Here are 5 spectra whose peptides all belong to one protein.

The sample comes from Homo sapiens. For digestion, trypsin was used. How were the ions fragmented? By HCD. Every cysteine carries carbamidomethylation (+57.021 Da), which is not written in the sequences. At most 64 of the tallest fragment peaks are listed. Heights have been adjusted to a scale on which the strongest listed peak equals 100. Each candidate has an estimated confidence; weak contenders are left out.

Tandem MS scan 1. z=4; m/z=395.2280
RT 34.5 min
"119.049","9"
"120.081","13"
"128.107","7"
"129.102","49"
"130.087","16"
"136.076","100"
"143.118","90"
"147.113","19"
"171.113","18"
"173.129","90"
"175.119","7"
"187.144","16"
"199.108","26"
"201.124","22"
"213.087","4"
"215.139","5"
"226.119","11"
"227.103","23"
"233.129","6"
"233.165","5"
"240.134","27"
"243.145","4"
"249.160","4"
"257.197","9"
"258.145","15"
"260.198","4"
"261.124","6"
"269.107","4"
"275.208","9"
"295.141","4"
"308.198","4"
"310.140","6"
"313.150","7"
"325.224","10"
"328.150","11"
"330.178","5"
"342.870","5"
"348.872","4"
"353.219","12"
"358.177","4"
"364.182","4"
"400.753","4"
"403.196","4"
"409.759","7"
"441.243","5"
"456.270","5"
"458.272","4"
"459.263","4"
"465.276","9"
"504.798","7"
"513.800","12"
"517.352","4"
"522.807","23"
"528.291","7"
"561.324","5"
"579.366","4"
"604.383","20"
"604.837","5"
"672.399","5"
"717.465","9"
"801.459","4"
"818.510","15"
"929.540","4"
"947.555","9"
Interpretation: GISIYPETLSNKKK
Probability: 99%
Next best: none in contention
Peak annotations:
129.102: y1-H2O
130.087: y1-NH3
136.076: Imm-Y
143.118: a2
147.113: y1
171.113: b2
173.129: int. IS-CO
187.144: int. TL-CO
199.108: int. PE-CO
201.124: int. IS
215.139: int. TL
227.103: int. PE
233.129: int. YP-CO
240.134: b3-H2O
243.145: int. NK
257.197: y2-H2O
258.145: b3
261.124: int. YP
275.208: y2
310.140: int. PET-H2O
328.150: int. PET
330.178: int. SNK
348.872: y9³⁺
353.219: b4-H2O
400.753: y7-H2O²⁺
409.759: y7²⁺
458.272: int. SNKK
465.276: y8-H2O²⁺
513.800: y9-H2O²⁺
517.352: y4
522.807: y9²⁺
604.383: y5
717.465: y6
818.510: y7
929.540: y8-H2O
947.555: y8

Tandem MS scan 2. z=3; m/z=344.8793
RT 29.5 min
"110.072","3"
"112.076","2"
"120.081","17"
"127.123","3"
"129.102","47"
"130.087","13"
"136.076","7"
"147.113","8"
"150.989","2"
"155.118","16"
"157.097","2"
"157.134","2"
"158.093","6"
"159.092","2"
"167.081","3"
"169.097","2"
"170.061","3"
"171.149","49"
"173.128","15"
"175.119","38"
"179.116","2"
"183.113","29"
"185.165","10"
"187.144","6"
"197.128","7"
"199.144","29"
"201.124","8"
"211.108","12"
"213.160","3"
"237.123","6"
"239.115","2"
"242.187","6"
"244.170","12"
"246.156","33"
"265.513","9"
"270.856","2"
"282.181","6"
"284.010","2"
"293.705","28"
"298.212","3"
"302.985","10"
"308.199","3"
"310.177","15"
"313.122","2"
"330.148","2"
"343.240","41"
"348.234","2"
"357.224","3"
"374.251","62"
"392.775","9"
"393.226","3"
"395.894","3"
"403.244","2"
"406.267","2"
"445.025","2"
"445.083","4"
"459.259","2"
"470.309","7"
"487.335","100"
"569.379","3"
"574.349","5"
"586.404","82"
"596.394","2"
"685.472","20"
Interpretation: M[Oxidation]TVVVLKAR
Probability: 99%
Next best: none in contention
Peak annotations:
158.093: y1-NH3
171.149: int. VV-CO
173.128: int. TV-CO
175.119: y1
179.116: y3-NH3²⁺
183.113: int. TV-H2O
185.165: int. VL-CO
199.144: int. VV
201.124: int. TV
213.160: int. VL
242.187: int. LK
244.170: y4²⁺
246.156: y2
293.705: y5²⁺
298.212: int. VVV
330.148: b3-H2O
343.240: y6²⁺
357.224: y3-NH3
374.251: y3
392.775: y7²⁺
470.309: y4-NH3
487.335: y4
569.379: y5-NH3
586.404: y5
685.472: y6

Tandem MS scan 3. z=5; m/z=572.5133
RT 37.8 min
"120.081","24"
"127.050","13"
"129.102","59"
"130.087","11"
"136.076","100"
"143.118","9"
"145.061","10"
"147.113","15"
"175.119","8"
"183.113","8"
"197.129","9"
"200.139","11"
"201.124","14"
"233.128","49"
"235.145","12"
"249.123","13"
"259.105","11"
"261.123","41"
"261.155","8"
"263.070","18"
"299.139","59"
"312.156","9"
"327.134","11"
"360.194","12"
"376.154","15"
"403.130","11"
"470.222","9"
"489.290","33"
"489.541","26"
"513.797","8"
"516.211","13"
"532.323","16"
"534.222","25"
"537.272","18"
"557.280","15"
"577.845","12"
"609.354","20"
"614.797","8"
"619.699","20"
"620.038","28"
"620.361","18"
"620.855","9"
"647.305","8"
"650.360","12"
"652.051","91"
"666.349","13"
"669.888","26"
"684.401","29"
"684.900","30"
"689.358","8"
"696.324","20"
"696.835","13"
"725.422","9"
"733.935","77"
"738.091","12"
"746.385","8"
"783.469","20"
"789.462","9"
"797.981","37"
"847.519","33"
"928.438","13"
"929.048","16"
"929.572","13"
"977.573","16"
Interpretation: M[Oxidation]DITGLSGNPYVKVNVYYGRKRIAK
Probability: 99%
Next best: none in contention
Peak annotations:
127.050: int. SG-H2O
129.102: y1-H2O
130.087: y1-NH3
136.076: Imm-Y
145.061: int. SG
147.113: y1
200.139: y2-H2O
201.124: y2-NH3
233.128: int. PY-CO
259.105: int. SGN
261.123: int. PY
263.070: b2
299.139: int. YY-CO
312.156: b3-CH4SO
327.134: int. YY
360.194: int. PYV
376.154: b3
470.222: b5-CH4SO
516.211: b5-H2O
532.323: y13³⁺
534.222: b5
577.845: y9²⁺
619.699: y15³⁺
620.038: y15³⁺ iso1
647.305: b6
652.051: y16³⁺
684.401: y11²⁺
684.900: y11²⁺ iso1
725.422: y12-NH3²⁺
733.935: y12²⁺
738.091: y19³⁺
746.385: b14²⁺
789.462: y13-NH3²⁺
797.981: y13²⁺
847.519: y14²⁺
929.048: y15²⁺
977.573: y16²⁺

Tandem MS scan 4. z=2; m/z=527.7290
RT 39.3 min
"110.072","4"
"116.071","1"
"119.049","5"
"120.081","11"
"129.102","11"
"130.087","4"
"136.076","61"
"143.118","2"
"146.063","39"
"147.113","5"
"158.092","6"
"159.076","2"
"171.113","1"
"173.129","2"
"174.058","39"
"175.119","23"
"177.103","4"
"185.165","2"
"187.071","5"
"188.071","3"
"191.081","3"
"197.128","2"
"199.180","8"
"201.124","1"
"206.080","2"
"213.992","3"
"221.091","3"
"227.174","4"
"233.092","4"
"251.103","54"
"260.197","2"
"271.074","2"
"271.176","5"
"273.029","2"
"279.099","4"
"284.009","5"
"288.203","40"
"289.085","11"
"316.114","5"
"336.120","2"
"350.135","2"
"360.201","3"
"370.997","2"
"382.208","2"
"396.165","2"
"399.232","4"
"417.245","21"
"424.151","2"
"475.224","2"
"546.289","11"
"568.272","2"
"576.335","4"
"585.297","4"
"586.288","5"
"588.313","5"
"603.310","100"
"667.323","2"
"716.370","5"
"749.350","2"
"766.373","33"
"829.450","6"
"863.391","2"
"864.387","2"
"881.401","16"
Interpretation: [Acetyl]-MDYGEELR
Probability: 99%
Next best: none in contention
Peak annotations:
136.076: Imm-Y
146.063: a1
158.092: y1-NH3
159.076: int. GE-CO
174.058: b1
175.119: y1
187.071: int. GE
221.091: int. YG
251.103: int. DY-CO
271.074: b2-H2O
271.176: y2-NH3
279.099: int. DY
288.203: y2
289.085: b2
316.114: int. GEE
336.120: int. DYG
350.135: int. YGE
399.232: y3-H2O
417.245: y3
424.151: a3
546.289: y4
585.297: y5-H2O
586.288: y5-NH3
603.310: y5
749.350: y6-NH3
766.373: y6
863.391: y7-H2O
864.387: y7-H2O iso1
881.401: y7

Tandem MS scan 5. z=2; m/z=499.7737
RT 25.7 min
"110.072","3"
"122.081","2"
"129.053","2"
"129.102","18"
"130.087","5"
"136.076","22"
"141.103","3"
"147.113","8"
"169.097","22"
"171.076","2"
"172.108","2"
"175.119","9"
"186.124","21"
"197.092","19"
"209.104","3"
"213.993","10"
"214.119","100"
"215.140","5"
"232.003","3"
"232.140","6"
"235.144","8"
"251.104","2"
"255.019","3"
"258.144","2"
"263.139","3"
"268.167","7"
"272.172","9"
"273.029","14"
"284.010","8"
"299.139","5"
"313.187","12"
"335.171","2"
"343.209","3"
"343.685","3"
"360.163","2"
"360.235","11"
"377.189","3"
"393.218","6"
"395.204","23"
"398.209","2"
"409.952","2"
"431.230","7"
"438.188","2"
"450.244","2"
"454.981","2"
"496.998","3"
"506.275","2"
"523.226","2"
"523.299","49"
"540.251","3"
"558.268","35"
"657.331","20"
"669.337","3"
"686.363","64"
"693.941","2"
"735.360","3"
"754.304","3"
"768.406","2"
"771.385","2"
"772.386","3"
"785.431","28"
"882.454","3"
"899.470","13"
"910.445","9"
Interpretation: VNVYYGRK
Probability: 99%
Next best: none in contention
Peak annotations:
129.102: y1-H2O
130.087: y1-NH3
136.076: Imm-Y
147.113: y1
186.124: a2
197.092: b2-NH3
214.119: b2
235.144: int. VY-CO
263.139: int. VY
313.187: b3
335.171: y5-NH3²⁺
343.209: y3-NH3
343.685: y5²⁺
360.235: y3
393.218: y6²⁺
450.244: y7²⁺
506.275: y4-NH3
523.299: y4
669.337: y5-NH3
686.363: y5
768.406: y6-NH3
785.431: y6
882.454: y7-NH3
899.470: y7

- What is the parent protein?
  Synaptotagmin-11 (SYT11, Q9BT88).

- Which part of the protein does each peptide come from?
  GISIYPETLSNKKK (61-74), MDYGEELR (126-133), MTVVVLKAR (308-316), MDITGLSGNPYVKVNVYYGRKRIAK (321-345), VNVYYGRK (334-341).

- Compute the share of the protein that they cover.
  Coverage: 56 of 431 residues, 13%.